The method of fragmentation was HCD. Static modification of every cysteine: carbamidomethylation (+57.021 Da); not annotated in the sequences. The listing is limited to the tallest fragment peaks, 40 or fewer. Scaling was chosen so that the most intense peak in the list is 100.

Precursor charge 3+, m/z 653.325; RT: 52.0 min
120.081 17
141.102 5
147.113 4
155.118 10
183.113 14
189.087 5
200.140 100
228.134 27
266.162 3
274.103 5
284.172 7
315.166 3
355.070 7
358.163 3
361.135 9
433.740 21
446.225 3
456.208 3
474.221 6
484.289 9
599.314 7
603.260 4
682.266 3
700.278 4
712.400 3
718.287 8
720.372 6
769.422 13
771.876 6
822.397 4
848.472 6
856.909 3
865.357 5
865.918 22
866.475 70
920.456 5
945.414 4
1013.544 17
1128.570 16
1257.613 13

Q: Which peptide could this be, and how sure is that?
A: NISTGDLEDFPGLDSLHK
Certainty: very high, 99%
Other contenders: none found

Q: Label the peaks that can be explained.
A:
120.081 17 F immonium
141.102 5 none
147.113 4 y1
155.118 10 none
183.113 14 none
189.087 5 int(ST)
200.140 100 a2
228.134 27 b2
266.162 3 y2-H2O
274.103 5 int(TGD)
284.172 7 y2
315.166 3 b3
355.070 7 none
358.163 3 int(DLE)
361.135 9 int(STGD)
433.740 21 y8++
446.225 3 none
456.208 3 b5-NH3
474.221 6 none
484.289 9 y4
599.314 7 y5
603.260 4 none
682.266 3 none
700.278 4 none
712.400 3 y6
718.287 8 none
720.372 6 none
769.422 13 y7
771.876 6 y14++
822.397 4 y15++
848.472 6 none
856.909 3 y16-H2O++
865.357 5 none
865.918 22 y16++
866.475 70 y8
920.456 5 none
945.414 4 b9
1013.544 17 y9
1128.570 16 y10
1257.613 13 y11

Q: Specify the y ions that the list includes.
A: y1, y2, y4, y5, y6, y7, y8, y9, y10, y11, y14, y15 and y16.